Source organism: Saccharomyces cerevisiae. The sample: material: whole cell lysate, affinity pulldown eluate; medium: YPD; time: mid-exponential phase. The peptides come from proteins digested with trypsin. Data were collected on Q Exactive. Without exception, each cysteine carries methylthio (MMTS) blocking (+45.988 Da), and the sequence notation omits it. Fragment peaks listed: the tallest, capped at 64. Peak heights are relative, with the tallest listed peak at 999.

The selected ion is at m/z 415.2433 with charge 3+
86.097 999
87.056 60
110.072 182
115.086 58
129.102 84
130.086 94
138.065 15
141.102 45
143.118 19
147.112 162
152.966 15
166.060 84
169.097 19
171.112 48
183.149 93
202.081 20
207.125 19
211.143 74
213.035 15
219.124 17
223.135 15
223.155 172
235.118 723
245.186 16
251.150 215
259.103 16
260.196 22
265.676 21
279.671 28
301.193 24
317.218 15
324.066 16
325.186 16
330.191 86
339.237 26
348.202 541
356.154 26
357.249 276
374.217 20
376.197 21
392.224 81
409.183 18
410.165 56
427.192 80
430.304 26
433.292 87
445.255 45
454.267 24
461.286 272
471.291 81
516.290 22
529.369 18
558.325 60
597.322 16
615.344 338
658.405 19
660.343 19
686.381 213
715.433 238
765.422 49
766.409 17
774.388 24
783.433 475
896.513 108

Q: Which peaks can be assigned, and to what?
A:
imm(L/I)	86.097
imm(N)	87.056
imm(H)	110.072
y1-H2O	129.102
y1-NH3	130.086
int PA-CO	141.102
y1	147.112
int PA	169.097
a2	183.149
int SN	202.081
int PH-CO	207.125
b2	211.143
int HI-CO	223.155
int PH	235.118
int HI	251.150
int GSN	259.103
y2	260.196
b5²⁺	279.671
int NPL	325.186
b3-H2O	330.191
y3-H2O	339.237
b3	348.202
int GSNP	356.154
y3	357.249
y8²⁺	392.224
int PAGSN	427.192
a4	433.292
int PHIP	445.255
y4-NH3	454.267
b4	461.286
y4	471.291
int PHIPA	516.290
y5	558.325
y6	615.344
y7	686.381
y8-H2O	765.422
y8-NH3	766.409
y8	783.433
y9	896.513

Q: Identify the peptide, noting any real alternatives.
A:
1. LPHIPAGSNPLK, probability 0.99

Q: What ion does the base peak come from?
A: m/z 86.097 is assigned as imm(L/I), that is, the immonium ion of leucine or isoleucine.